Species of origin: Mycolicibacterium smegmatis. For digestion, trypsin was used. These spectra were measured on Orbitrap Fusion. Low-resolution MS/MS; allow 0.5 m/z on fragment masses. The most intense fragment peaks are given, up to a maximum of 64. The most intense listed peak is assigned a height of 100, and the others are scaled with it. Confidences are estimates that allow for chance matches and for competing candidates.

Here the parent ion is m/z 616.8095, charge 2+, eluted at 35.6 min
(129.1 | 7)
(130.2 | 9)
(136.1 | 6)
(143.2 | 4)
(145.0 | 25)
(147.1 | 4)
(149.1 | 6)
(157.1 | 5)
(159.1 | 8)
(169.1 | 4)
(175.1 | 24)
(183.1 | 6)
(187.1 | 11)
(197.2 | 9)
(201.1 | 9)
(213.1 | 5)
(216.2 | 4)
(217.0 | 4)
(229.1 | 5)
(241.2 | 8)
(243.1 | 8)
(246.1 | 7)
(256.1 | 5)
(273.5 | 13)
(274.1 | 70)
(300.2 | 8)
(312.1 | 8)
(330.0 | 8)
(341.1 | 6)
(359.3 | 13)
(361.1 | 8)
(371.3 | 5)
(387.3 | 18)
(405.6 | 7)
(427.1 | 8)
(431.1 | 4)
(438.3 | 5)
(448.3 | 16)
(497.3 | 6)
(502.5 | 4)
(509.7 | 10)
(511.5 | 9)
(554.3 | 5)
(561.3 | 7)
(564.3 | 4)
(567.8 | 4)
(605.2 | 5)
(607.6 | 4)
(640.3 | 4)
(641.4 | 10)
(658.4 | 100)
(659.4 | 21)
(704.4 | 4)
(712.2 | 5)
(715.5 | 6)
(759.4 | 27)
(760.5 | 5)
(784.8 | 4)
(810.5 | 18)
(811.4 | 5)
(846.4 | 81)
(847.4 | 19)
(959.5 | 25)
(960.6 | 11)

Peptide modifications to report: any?
Negative.

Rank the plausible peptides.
{"SGEISTPLGSER": "99%"}

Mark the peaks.
| m/z | ion |
|---|---|
| 175.1 | y1 |
| 448.3 | y4 |
| 561.3 | y5 |
| 658.4 | y6 |
| 759.4 | y7 |
| 846.4 | y8 |
| 959.5 | y9 |
| 145.0 | b2 |
| 274.1 | b3 |
| 387.3 | b4 |
| 157.1 | y1-H2O |
| 431.1 | y4-NH3 |
| 640.3 | y6-H2O |
| 256.1 | b3-H2O |
| 246.1 | a3 |
| 359.3 | a4 |
| 659.4 | y6 isotope |
| 760.5 | y7 isotope |
| 847.4 | y8 isotope |
| 960.6 | y9 isotope |

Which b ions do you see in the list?
b2, b3 and b4.

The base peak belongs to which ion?
m/z: 658.4 | Ion: y6 | Description: the last 6 residues (PLGSER), charge 1+